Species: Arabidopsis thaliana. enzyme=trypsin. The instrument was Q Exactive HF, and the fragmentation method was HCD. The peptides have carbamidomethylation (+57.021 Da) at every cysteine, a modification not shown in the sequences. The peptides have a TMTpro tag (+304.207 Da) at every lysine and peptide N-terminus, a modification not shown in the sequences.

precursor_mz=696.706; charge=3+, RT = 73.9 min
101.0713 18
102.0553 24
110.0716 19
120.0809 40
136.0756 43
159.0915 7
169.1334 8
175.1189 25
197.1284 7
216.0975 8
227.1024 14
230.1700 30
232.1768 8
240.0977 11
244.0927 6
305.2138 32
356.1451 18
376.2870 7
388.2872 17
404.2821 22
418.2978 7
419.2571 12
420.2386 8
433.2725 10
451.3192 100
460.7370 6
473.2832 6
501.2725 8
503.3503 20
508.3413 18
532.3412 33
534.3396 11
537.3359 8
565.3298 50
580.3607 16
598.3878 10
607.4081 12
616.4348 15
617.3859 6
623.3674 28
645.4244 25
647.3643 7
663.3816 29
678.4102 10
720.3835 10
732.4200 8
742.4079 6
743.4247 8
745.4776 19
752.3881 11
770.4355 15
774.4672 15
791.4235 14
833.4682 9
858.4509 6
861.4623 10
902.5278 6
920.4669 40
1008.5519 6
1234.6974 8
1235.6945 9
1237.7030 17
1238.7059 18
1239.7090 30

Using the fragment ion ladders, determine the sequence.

At charge 3+, a precursor m/z of 696.706 gives a neutral mass of 2087.096 Da.

The y-ion series, read from the C-terminus, with a start of 19.018 (water plus a proton):
y1 451.3192: +432.3014 = K(+304.21)
y2 580.3607: +129.0415 = E
y3 743.4247: +163.0640 = Y
y4 858.4509: +115.0262 = D
Interval from the last y ion to the full peptide (MH+): 1229.65 = an unresolved gap

Start at 1.007 (a proton) and follow the b series from the N-terminus:
b1 419.2571: +418.2498 = N with the terminal +304.21
b2 532.3412: +113.0841 = L/I
b3 645.4244: +113.0832 = L/I
b4 774.4672: +129.0428 = E
b5 902.5278: +128.0606 = Q

From b 902.5278, y 858.4509 and the neutral mass: 328.13 = an unresolved gap

Putting the steps together: NLLEQ[gap 328.13]DYEK. This is not a full sequence. Read L as L or I.

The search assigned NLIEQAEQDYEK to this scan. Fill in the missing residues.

328.13 = AEQ (calculated 328.138)
Peptide mass: 2087.103 Da (calculated).

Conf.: 99%
Matched peaks:
imm Q 101.0713
imm E 102.0553
imm Y 136.0756
whole tag 305.2138
b1 419.2571
y1 451.3192
b2 532.3412
y2 580.3607
b3 645.4244
y3 743.4247
b4 774.4672
y4 858.4509
b5 902.5278